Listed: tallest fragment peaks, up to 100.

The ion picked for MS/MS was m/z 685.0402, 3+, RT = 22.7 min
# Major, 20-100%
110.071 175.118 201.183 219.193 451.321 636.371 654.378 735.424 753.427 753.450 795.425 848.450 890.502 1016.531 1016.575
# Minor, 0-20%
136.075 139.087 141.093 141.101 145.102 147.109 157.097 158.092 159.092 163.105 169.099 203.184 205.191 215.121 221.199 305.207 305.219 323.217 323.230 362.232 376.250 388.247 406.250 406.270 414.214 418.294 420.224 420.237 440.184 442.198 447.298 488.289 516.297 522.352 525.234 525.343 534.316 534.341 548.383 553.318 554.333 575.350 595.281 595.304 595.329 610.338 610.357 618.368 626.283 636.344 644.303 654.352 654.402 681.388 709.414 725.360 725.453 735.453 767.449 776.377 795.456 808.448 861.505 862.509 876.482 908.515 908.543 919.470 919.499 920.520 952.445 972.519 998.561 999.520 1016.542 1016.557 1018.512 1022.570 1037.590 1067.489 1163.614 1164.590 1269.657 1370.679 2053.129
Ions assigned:
ion	m/z
y1 +R	175.118
y5	575.350
y8 +SGE	848.450
y9 +A	919.470
y10 +P	1016.542
y11 +F	1163.614
b2 +(+304.21)-TF	553.318
b3 +T	654.378
b4 +V	753.450
b5 +H	890.502
b6 +F	1037.590
y1-NH3	158.092
y10-NH3	999.520
b3-H2O	636.371
b4-H2O	735.424
a2	525.343
a4	725.453
a5	862.509
H immonium	110.071
Leading candidate: (+304.21)-TFTVHFPASGETTVVR
Probability correct: 99%
Calculated mass: 2052.0947 Da; Precursor mass error: +2.0 ppm; Bonds covered: 9 of 15; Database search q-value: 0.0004; Order not fixed by the main ion series: T1-F2, S9-E11, T12-V15

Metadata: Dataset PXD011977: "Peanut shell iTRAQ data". The specimen is from Arachis hypogaea. Sample conditions: run type: fraction series; material: shell; extract: high-pH reversed-phase peptide fraction; itraq channels: mixed treatment conditions. Protein digestion was performed with trypsin. Spectrometer: TripleTOF 5600.